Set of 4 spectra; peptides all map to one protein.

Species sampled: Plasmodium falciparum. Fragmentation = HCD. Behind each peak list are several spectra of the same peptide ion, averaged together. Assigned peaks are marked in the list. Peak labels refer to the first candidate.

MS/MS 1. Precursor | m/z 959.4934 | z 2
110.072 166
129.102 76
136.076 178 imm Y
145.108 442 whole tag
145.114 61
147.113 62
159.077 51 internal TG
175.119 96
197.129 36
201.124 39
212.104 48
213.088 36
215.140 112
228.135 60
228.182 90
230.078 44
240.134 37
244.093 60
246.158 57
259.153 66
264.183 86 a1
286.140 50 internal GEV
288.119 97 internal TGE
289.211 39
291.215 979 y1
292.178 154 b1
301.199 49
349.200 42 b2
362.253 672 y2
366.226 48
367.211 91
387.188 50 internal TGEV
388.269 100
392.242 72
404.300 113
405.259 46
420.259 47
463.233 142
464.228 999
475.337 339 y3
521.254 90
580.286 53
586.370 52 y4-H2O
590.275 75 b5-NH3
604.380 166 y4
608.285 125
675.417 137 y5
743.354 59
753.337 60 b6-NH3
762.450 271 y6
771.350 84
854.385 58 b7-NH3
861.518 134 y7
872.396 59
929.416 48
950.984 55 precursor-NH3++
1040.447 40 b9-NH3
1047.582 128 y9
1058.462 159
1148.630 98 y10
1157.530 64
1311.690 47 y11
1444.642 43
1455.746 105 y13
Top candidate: [iTRAQ4plex]-FGNGSYTGEVSAEIAK[iTRAQ4plex]
Estimated probability: 99%
Close rivals: nothing close

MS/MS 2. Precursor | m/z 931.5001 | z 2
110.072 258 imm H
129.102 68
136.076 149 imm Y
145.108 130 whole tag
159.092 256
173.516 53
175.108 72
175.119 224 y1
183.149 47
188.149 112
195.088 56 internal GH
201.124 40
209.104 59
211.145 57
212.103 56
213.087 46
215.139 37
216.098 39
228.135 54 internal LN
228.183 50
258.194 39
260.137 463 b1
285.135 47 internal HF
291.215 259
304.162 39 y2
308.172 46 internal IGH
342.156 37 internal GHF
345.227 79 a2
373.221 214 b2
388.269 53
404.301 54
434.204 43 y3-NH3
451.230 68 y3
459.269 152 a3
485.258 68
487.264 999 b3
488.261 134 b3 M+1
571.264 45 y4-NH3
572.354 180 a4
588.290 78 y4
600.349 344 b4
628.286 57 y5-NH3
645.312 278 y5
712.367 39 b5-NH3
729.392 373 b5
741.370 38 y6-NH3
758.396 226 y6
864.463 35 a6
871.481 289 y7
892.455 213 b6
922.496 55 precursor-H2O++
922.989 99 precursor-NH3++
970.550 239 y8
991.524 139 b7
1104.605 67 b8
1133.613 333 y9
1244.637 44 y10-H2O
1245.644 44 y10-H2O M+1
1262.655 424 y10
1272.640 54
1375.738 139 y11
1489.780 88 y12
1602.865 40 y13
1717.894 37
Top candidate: [iTRAQ4plex]-DLNIEYVIIGHFER
Estimated probability: 99%
Close rivals: nothing close

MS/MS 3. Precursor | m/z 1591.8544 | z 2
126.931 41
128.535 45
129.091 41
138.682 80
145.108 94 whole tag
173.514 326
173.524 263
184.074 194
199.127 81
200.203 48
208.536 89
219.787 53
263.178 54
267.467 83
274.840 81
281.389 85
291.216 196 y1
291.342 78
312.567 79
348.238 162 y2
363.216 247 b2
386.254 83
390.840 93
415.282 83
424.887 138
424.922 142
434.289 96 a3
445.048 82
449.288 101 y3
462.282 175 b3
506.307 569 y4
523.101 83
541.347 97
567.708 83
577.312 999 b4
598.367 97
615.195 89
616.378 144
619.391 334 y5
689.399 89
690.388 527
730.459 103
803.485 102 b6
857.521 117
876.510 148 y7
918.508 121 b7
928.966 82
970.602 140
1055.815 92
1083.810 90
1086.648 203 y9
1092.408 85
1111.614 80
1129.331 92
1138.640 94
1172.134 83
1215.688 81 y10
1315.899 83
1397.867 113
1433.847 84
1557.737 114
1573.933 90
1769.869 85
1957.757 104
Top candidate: [iTRAQ4plex]-AFVDLIDNFDNVILAYEPLWAIGTGK[iTRAQ4plex]
Estimated probability: 99%
Close rivals: nothing close

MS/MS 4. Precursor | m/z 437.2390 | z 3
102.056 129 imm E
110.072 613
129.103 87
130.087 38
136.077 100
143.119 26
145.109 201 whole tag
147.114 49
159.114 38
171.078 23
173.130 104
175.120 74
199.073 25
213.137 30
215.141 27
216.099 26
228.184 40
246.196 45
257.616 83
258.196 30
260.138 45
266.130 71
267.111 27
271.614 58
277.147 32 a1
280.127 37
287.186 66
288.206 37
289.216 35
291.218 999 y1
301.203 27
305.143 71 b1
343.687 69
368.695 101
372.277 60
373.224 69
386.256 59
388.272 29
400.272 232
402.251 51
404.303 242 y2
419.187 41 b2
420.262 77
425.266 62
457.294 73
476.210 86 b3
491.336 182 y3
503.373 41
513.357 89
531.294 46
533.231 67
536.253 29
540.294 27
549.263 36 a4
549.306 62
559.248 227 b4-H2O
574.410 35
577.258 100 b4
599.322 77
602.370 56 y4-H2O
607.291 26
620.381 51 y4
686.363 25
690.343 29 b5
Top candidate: [iTRAQ4plex]-C[Carbamidomethyl]NGTLESIK[iTRAQ4plex]
Estimated probability: 99%
Close rivals: nothing close

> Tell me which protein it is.
Triosephosphate isomerase (TPI, Q7KQM0).

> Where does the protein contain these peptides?
CNGTLESIK (13-21), FGNGSYTGEVSAEIAK (69-84), DLNIEYVIIGHFER (85-98), AFVDLIDNFDNVILAYEPLWAIGTGK (149-174).

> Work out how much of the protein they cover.
26% of the protein: 65 of 248 residues.